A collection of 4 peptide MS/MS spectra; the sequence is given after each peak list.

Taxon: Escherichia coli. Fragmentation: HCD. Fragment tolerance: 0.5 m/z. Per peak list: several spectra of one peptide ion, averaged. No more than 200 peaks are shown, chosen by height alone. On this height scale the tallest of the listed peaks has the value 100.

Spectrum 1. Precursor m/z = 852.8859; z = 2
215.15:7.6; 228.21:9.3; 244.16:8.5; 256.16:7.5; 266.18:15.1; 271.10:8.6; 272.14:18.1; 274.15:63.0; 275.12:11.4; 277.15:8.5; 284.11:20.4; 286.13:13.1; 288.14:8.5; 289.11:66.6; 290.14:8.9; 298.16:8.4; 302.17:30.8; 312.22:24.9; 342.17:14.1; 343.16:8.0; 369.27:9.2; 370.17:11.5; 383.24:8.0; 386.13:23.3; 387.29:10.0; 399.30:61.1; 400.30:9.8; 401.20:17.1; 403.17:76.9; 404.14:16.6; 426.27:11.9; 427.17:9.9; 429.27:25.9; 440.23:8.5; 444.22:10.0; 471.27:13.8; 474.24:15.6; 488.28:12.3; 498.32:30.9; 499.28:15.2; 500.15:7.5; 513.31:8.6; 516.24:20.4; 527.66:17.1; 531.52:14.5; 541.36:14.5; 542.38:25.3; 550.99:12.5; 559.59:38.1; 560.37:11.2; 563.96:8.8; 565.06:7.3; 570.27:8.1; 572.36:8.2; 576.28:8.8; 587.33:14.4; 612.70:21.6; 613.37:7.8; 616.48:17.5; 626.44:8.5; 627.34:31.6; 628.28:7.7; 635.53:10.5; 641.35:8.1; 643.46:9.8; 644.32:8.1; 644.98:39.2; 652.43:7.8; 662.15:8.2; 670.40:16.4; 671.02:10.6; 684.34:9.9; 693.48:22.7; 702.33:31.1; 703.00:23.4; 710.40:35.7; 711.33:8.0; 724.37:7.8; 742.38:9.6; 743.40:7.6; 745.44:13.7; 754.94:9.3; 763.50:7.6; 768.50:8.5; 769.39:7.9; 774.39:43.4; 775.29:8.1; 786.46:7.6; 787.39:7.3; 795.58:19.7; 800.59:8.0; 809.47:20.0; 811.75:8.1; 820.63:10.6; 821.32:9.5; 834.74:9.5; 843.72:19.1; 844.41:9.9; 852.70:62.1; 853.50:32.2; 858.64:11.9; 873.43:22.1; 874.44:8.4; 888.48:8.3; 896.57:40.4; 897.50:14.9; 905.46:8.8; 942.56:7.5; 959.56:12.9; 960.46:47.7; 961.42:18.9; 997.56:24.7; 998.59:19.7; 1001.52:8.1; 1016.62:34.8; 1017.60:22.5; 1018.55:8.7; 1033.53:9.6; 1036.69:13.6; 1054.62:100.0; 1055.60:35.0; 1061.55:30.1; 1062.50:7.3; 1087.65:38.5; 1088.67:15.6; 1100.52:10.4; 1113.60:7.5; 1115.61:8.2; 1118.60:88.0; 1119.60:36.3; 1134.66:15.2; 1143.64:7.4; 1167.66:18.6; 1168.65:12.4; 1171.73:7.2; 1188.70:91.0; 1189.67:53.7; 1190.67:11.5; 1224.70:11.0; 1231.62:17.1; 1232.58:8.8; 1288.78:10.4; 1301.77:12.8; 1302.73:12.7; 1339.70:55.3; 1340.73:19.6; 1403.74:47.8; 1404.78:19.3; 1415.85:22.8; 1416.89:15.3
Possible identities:
1) DWN[Deamidated]GLGTSVM[Oxidation]EVSHR, probability 0.99
Calculated monoisotopic mass: 1703.7573 Da
Intensity explained: 30%
What each peak is: 1118.60: y10, 274.15: a2, 399.30: y3, 1403.74: y13, 960.46: y8, 774.39: y6, 644.98: y12^2, 1119.60: y10 M+1, 627.34: y5, 702.33: y13^2, 498.32: y4, 302.17: b2, 1061.55: y9, 312.22: y2, 873.43: y7, 284.11: b2-18, 795.58: y14^2, 1404.78: y13 M+1, 961.42: y8 M+1, 1231.62: y11, 474.24: b4, 587.33: b5, 745.44: b7, 1100.52: y10-18, 400.30: y3 M+1, 1232.58: y11 M+1, 874.44: y7 M+1, 570.27: b5-17, 644.32: b6, 775.29: y6 M+1, 628.28: y5 M+1, 786.46: y14-18^2, 942.56: y8-18, 1062.50: y9 M+1

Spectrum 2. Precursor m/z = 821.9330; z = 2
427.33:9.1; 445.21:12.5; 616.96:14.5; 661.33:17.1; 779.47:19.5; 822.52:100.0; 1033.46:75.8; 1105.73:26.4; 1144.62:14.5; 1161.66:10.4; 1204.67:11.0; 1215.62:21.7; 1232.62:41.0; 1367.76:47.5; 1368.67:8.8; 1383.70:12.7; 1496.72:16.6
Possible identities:
1) QFDFGLRPSIAYTK, probability 0.90
Calculated monoisotopic mass: 1641.8515 Da
Intensity explained: 51%
What each peak is: 1367.76: y12, 1232.62: b11, 1105.73: y10, 1215.62: b11-17, 779.47: y7, 1496.72: b13, 616.96: b11^2, 1144.62: b10-17, 1204.67: a11, 1161.66: b10, 1368.67: y12 M+1

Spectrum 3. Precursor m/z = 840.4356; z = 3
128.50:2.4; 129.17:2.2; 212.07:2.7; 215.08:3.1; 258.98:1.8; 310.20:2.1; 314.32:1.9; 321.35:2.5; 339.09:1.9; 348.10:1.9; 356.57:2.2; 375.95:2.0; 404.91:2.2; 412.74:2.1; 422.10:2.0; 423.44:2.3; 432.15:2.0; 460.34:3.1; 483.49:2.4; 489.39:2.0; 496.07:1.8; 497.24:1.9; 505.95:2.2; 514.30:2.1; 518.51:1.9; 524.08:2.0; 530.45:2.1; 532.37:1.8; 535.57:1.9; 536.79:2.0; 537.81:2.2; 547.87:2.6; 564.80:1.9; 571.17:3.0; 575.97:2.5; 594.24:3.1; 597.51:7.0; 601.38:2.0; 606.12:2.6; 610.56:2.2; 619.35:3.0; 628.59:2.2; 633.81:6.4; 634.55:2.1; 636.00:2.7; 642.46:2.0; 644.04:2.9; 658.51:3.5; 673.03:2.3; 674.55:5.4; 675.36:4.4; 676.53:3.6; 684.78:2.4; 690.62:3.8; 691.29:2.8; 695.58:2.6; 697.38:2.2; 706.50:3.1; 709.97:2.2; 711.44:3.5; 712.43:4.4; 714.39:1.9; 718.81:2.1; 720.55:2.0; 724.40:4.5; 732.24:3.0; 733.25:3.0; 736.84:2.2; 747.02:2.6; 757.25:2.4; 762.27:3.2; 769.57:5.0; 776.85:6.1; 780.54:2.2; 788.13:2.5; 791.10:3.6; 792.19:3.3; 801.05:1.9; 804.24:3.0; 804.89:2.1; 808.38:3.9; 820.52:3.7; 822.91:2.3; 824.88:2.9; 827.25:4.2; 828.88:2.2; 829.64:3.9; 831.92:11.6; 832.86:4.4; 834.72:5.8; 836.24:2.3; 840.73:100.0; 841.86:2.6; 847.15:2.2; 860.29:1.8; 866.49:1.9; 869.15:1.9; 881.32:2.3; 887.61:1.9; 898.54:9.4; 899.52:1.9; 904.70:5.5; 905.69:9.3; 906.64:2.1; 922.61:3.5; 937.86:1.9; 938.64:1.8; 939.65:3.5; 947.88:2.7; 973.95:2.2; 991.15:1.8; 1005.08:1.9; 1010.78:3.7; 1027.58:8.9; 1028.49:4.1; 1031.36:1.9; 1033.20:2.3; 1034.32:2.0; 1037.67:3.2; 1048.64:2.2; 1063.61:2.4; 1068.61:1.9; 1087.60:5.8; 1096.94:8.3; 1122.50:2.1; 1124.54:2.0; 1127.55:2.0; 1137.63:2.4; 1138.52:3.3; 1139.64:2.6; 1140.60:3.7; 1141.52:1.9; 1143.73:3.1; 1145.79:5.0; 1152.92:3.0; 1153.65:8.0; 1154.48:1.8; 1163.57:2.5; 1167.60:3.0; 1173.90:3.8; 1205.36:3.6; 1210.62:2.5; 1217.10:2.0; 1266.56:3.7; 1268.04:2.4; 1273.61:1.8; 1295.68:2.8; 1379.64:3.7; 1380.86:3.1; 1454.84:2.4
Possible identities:
1) LTIQVRPPMDDLLEADDHTIAR, probability 0.99
Calculated monoisotopic mass: 2518.2850 Da
Intensity explained: 21%
What each peak is: 898.54: y8, 905.69: b8, 1027.58: y9, 1096.94: y19^2, 597.51: y5, 633.81: b11^2, 834.72: prec-18^3, 904.70: b16^2, 712.43: y6, 827.25: y7, 1028.49: y9 M+1, 690.62: b12^2, 1140.60: y10, 1266.56: b11, 1379.64: b12, 711.44: b6, 215.08: b2, 460.34: y4, 747.02: b13^2, 1137.63: b20^2, 847.15: b15^2, 404.91: b7^2, 906.64: b8 M+1, 1141.52: y10 M+1, 899.52: y8 M+1, 887.61: b8-18

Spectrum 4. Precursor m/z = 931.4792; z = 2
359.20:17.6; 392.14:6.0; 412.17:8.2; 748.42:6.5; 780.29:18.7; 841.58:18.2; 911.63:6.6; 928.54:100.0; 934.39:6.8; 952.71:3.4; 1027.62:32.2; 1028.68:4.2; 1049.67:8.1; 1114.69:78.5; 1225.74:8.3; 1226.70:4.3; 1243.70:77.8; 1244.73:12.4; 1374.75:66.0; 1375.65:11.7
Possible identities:
1) LDQMMESVSQLLQLAR, probability 0.99
Calculated monoisotopic mass: 1860.9438 Da
Intensity explained: 88%
What each peak is: 928.54: y8, 1114.69: y10, 1243.70: y11, 1374.75: y12, 1027.62: y9, 841.58: y7, 359.20: y3, 1244.73: y11 M+1, 1225.74: y11-18, 934.39: b8, 911.63: y8-17, 748.42: b6, 1028.68: y9 M+1